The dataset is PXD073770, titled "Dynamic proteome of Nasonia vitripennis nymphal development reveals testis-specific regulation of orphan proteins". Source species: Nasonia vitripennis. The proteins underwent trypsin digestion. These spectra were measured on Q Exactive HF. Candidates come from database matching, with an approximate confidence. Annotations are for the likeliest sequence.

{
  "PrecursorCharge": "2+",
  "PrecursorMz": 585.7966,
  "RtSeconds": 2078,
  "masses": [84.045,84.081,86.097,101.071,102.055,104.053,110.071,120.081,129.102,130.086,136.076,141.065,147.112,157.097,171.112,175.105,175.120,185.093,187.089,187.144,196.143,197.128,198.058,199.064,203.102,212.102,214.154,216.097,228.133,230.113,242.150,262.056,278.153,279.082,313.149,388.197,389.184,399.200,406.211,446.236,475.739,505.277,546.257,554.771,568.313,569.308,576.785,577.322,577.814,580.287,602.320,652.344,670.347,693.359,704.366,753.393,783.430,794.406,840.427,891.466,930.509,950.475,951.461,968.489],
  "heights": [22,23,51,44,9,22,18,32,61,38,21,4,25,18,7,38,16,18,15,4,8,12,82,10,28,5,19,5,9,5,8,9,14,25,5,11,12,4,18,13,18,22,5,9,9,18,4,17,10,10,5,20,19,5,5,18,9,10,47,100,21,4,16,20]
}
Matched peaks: 147.11 = y1 +K, 278.15 = y2 +M, 406.21 = y3 +Q, 505.28 = y4 +V, 652.34 = y5 +F, 753.39 = y6 +T, 840.43 = y7 +S, 968.49 = y8 +Q, 203.10 = b2 +TT, 129.10 = y1-H2O, 130.09 = y1-NH3, 388.20 = y3-H2O, 389.18 = y3-NH3, 950.48 = y8-H2O, 951.46 = y8-NH3, 475.74 = y8-H2O++, 185.09 = b2-H2O, 313.15 = b3-H2O, 175.11 = a2, 576.79 = parent-H2O++, 84.05 = immonium Q-NH3, 84.08 = immonium K-NH3, 101.07 = immonium Q, 104.05 = immonium M, 120.08 = immonium F
Possible sequences:
  TTQSTFVQMK (confidence 0.99)
Modified residues: none
Formula: C50H83N13O17S
Calculated mass: 1169.5751 Da
Backbone bonds with an ion: 8 of 9
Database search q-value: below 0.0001
From protein: Vitellogenin domain-containing protein (A0A7M7G6M5)
Location: 280-289
Organism: Nasonia vitripennis
Observed mass: 1169.579 Da
Residues whose order the peaks leave open: none